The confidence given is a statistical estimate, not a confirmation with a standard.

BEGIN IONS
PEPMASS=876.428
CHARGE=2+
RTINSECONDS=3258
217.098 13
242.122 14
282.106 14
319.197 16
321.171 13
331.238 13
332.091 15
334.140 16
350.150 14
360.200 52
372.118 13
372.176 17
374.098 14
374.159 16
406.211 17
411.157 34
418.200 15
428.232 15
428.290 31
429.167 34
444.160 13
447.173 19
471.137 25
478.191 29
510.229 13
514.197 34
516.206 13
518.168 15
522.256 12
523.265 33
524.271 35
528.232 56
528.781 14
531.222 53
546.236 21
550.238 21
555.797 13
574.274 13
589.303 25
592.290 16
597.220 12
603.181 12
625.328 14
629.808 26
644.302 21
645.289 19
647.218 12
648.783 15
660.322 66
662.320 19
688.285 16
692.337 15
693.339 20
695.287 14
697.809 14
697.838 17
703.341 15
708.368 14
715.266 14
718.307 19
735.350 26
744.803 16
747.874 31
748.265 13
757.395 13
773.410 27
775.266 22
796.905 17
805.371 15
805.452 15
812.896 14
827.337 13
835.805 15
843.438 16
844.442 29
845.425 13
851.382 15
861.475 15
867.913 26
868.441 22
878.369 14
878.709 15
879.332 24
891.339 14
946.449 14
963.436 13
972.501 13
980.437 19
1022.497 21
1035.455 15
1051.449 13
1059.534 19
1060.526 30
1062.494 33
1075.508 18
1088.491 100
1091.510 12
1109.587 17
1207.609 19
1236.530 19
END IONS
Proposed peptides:
1. EESTVFSQAIHYANR - 0.99
Chemical formula: C76H114N22O26
Backbone bonds with an ion: 9 of 14
What each peak is: y3 (360.200), b4-H2O (429.167), b4 (447.173), y4 (523.265), b5-H2O (528.232), b5 (546.236), y5 (660.322), y6 (773.410), y7 (844.442), p-NH3^2+ (867.913), y8 (972.501), y9 (1059.534), b10-NH3 (1075.508)

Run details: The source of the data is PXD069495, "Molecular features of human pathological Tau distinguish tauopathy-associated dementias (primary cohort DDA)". The sample was prepared from Homo sapiens. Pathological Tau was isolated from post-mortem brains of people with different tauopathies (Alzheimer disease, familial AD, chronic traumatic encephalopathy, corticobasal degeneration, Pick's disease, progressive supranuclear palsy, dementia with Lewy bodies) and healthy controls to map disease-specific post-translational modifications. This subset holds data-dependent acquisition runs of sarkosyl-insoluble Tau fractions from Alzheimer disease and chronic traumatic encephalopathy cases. The enzyme used for digestion was trypsin. Instrument: timsTOF Pro.